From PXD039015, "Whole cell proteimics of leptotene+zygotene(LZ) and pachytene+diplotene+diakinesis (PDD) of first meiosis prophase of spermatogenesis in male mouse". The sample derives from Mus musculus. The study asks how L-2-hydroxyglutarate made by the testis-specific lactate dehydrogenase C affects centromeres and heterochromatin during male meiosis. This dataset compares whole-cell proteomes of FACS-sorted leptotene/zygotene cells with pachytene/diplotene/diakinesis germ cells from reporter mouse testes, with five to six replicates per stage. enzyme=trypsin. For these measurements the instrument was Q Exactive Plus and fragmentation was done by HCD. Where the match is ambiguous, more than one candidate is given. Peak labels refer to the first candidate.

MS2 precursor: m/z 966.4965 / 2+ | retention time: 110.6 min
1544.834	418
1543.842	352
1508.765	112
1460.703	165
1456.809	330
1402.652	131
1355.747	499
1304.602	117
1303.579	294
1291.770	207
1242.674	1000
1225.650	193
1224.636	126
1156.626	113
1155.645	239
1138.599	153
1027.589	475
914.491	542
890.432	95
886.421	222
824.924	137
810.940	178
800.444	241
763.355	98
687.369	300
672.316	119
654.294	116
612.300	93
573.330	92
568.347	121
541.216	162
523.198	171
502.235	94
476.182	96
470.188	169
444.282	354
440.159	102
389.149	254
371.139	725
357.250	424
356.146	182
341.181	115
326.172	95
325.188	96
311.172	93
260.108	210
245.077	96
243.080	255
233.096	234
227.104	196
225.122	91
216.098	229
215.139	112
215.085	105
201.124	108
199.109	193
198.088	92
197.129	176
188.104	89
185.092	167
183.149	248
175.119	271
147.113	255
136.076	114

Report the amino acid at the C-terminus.
The residue is lysine (K).

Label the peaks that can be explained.
mz,ion
147.113,y1
357.250,y3
444.282,y4
573.330,y5
687.369,y6
800.444,y7
914.491,y8
1027.589,y9
1155.645,y10
1242.674,y11
1355.747,y12
1456.809,y13
1543.842,y14
389.149,b3
476.182,b4
1138.599,y10-NH3
1224.636,y11-H2O
1225.650,y11-NH3
243.080,b2-H2O
371.139,b3-H2O
233.096,a2
185.092,internal SP
188.104,internal QS-CO
197.129,internal TL-H2O
198.088,internal QS-H2O
201.124,internal LS
215.139,internal TL
216.098,internal QS
260.108,internal MQ
1544.834,y14 isotope

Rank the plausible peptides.
EMQSTLSQLNLNESPIK (confidence 0.99)

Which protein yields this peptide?
BRCA1-A complex subunit RAP80 (Uimc1, Q5U5Q9), residues 676 to 692.

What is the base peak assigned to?
Identity of m/z 1242.674: y11 - the last 11 residues (SQLNLNESPIK), charge 1+.